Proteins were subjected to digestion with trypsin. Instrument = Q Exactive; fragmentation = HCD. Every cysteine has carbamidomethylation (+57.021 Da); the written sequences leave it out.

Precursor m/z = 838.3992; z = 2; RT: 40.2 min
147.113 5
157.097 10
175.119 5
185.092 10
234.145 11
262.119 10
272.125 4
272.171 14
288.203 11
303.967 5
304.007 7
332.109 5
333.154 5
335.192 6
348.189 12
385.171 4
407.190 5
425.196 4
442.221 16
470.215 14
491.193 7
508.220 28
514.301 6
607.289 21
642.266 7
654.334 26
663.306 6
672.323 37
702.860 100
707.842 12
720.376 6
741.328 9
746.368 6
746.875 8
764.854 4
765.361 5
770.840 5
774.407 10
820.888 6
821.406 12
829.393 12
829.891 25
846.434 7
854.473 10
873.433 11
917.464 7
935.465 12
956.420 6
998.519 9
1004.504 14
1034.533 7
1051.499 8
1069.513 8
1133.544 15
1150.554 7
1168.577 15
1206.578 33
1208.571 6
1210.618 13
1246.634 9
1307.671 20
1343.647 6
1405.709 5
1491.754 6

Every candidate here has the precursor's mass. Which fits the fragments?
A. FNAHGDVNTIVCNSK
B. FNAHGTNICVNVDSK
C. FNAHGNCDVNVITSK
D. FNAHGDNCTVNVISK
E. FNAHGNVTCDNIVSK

A

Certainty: 99%
Ion assignments:
672.323 y12(2+)
1206.578 y11
508.220 y4
829.891 p-17(2+)
607.289 y5
442.221 a4
1168.577 b11
470.215 b4
935.465 y8
707.842 y13(2+)
348.189 y3
829.393 p-18(2+)
234.145 y2
262.119 b2
741.328 b7
1069.513 b10
1051.499 b10-18
1150.554 b11-18
917.464 y8-18
1034.533 y9
642.266 b6
491.193 y4-17
1343.647 y12
720.376 y6
956.420 b9
333.154 b3
147.113 y1
765.361 y14(2+) 13C
764.854 y14(2+)
Another precursor seems to contribute: SPSPPPDGSPAATPEIR (2+, m/z 838.42): y1 175.119, b2 185.092, b3 272.125, y2 288.203, y4 514.301, y8 854.473, y15 1491.754